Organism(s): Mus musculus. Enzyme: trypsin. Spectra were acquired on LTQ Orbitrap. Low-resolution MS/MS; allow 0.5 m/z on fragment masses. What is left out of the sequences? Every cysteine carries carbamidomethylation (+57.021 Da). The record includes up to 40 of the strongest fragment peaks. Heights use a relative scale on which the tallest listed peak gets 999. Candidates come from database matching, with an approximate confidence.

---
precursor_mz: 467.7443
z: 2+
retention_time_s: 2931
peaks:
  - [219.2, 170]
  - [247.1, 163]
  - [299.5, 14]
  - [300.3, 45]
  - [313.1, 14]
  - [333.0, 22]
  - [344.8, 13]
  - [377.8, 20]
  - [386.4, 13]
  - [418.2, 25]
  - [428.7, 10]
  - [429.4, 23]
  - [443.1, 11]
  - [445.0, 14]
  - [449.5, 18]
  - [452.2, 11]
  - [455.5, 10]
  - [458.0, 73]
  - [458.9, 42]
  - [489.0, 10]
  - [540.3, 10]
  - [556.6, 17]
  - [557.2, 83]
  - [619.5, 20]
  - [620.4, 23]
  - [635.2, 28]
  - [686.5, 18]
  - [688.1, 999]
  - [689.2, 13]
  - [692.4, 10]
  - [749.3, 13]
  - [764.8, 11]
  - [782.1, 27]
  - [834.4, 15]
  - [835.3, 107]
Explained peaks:
- 300.3: y2
- 429.4: y3
- 557.2: y4
- 688.1: y5
- 835.3: y6
- 418.2: y6^2+
- 247.1: b2
- 635.2: b5
- 782.1: b6
- 219.2: a2
- 689.2: y5 isotope
Proposed sequence: VFMQEFK[+6.0201]
How sure: 0.99
Mods: a heavy SILAC label on K7
Precursor error: +1.6 ppm
Bonds covered: 6 of 6
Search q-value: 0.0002
Organism: Mus musculus
Measured neutral mass: 933.474 Da